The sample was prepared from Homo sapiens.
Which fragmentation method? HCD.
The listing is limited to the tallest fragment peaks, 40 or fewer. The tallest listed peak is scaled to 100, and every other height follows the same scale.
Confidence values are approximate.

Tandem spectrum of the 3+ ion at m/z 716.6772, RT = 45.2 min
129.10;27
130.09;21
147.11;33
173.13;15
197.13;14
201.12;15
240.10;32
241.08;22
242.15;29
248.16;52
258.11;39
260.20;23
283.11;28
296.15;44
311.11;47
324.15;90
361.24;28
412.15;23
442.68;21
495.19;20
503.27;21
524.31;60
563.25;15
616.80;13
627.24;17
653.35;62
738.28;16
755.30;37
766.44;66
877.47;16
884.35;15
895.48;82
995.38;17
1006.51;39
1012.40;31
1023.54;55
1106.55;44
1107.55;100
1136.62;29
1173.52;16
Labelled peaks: 147.11 -> y1+ | 248.16 -> y2+ | 361.24 -> y3+ | 524.31 -> y4+ | 653.35 -> y5+ | 766.44 -> y6+ | 895.48 -> y7+ | 1023.54 -> y8+ | 1136.62 -> y9+ | 311.11 -> b2+ | 412.15 -> b3+ | 627.24 -> b5+ | 755.30 -> b6+ | 884.35 -> b7+ | 1012.40 -> b8+ | 129.10 -> y1-H2O+ | 130.09 -> y1-NH3+ | 877.47 -> y7-H2O+ | 1006.51 -> y8-NH3+ | 503.27 -> y8-H2O++ | 495.19 -> b4-H2O+ | 563.25 -> b5-CH4SO+ | 738.28 -> b6-NH3+ | 995.38 -> b8-NH3+ | 283.11 -> a2+ | 240.10 -> internal QE-H2O | 242.15 -> internal QL | 258.11 -> internal QE
Leading candidate: M(ox)YTTNQEQLQEIEYLTK (very strong, 99%)
Mods: oxidation on M1
Theoretical neutral mass: 2147.0093 Da
Mass error: +0.2 ppm
Source protein: Cerebellar degeneration-related protein 2 (CDR2, Q01850)
Taxon: Homo sapiens
Measured neutral mass: 2147.010 Da